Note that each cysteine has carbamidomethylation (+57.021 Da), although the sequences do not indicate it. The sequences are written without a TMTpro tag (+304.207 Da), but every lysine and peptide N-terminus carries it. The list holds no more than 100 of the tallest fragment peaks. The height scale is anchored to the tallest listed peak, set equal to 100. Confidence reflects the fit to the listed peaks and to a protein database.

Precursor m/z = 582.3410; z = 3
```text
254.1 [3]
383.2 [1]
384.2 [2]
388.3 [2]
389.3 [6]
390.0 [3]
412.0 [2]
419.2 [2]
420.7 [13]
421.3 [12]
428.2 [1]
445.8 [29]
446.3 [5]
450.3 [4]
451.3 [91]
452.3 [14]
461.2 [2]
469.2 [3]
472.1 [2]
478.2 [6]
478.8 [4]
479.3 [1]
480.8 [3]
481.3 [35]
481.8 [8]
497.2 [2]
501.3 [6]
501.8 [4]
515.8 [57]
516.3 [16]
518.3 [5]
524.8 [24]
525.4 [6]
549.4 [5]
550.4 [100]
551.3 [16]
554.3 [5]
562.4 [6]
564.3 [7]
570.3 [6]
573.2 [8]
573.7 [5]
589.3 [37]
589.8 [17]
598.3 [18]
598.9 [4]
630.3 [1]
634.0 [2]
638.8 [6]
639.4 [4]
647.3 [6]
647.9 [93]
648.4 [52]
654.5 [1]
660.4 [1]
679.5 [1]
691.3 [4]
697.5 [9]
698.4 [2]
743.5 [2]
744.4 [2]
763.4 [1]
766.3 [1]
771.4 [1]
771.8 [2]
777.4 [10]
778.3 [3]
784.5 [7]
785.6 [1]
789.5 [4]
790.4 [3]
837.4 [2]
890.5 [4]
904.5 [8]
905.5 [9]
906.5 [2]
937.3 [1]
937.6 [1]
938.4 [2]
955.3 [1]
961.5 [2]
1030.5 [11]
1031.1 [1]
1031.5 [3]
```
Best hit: GQSAELASFVK [99%]
Chemical formula: C66[13C]14H131N15[15N]4O23
Precursor mass error: -0.3 ppm
Intensity explained: 71%
From protein: Myo-inositol 2-dehydrogenase (KY5_0161c, A0A291Q0G0)
Residues: 677-687
Organism: Streptomyces formicae
Order taken from the database: G1-A4
Identified fragments:
451.3  y1
550.4  y2
697.5  y3
784.5  y4
648.4  b4
777.4  b5
389.3  b5(2+)
890.5  b6
445.8  b6(2+)
481.3  b7(2+)
524.8  b8(2+)
598.3  b9(2+)
647.9  b10(2+)
1030.5  b8-H2O
515.8  b8-H2O(2+)
589.3  b9-H2O(2+)
452.3  y1 13C
551.3  y2 13C
698.4  y3 13C
778.3  b5 13C
785.6  y4 13C

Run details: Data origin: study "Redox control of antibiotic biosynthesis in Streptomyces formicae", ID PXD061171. This one is from Streptomyces formicae. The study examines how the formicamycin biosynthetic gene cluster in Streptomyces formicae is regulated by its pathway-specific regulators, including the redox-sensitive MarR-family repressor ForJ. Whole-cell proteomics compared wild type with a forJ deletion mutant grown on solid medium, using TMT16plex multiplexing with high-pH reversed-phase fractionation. Conditions of this sample: material: whole-cell biomass; medium: SFM agar; time: 5 days growth. Enzymatic digestion was performed using trypsin. Spectra from Orbitrap Eclipse, fragmentation method CID. The fragment scans are low resolution (about ±0.5 m/z).